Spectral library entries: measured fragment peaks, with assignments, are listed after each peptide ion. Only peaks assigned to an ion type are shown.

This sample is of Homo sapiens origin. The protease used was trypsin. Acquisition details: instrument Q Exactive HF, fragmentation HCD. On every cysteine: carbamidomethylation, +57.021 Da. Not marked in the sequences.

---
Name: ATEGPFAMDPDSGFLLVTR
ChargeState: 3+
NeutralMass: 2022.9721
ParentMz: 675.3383
mz: [155.082, 173.092, 175.120, 259.144, 276.168, 316.168, 373.189, 375.239, 488.323, 552.804, 562.235, 601.409, 656.300, 748.487, 787.349, 805.510, 892.527, 920.394, 1007.556, 1104.604]
height: [16, 13, 46, 12, 23, 12, 11, 61, 100, 18, 18, 89, 20, 27, 13, 42, 54, 20, 29, 38]
assignment: ["b2-H2O", "b2", "y1", "y2-NH3", "y2", "internal PFA", "internal GPFA", "y3", "y4", "y10^2", "internal PFAMD", "y5", "b7-H2O", "y6", "b8-H2O", "y7", "y8", "b9", "y9", "y10"]
Certainty: near certain